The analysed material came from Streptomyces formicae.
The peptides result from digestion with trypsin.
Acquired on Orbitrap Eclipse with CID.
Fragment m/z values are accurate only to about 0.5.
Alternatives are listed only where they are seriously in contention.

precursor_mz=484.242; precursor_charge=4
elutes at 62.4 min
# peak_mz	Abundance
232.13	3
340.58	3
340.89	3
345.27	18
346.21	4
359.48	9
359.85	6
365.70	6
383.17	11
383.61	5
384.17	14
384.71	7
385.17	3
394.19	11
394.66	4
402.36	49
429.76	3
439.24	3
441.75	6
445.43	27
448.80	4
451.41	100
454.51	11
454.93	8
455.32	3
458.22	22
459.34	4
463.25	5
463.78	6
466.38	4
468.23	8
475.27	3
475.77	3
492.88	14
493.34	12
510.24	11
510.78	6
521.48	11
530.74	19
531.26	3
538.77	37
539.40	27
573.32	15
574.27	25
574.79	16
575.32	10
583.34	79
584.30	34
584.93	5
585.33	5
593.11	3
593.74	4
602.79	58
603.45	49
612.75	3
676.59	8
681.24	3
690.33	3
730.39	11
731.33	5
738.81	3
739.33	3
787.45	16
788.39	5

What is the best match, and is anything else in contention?
[TMTpro]-YDFGAGHDGHDLLGR
Confidence: firm

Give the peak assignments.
{"y2": 232.13, "y3": 345.27, "y5": 573.32, "y7^2+": 384.17, "y8^2+": 441.75, "y9^2+": 510.24, "y10^2+": 538.77, "y11^2+": 574.27, "y12^2+": 602.79, "y12^3+": 402.36, "y13^2+": 676.59, "y13^3+": 451.41, "b1": 468.23, "b2": 583.34, "b3": 730.39, "b4": 787.45, "b11^2+": 738.81, "y4 or b6^2+": 458.22, "b3 isotope": 731.33, "b4 isotope": 788.39}